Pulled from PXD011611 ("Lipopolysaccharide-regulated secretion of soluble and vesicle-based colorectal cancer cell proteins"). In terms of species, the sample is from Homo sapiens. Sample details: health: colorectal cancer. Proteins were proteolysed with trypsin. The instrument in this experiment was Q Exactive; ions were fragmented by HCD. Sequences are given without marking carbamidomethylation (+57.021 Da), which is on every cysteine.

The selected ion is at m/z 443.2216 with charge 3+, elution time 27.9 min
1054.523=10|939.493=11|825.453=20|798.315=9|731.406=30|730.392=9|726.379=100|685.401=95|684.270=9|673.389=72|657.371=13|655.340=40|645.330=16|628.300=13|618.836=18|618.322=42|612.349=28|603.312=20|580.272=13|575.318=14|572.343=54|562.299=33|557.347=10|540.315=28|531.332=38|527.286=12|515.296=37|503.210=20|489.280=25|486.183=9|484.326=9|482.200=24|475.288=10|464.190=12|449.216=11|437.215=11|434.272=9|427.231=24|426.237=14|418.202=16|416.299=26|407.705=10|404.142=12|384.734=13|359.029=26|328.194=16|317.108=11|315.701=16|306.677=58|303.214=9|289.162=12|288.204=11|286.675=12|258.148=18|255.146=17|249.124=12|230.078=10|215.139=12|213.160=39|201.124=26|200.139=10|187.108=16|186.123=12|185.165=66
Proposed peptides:
1. VSSDNVADLHE(me)K [80%]
Observed mass: 1326.643 Da
Fragment assignments: [(187.108, "b2"), (427.231, "y3"), (437.215, "prec-H2O³⁺"), (486.183, "b5-NH3"), (503.210, "b5"), (540.315, "y4"), (655.340, "y5"), (726.379, "y6"), (825.453, "y7"), (939.493, "y8"), (1054.523, "y9")]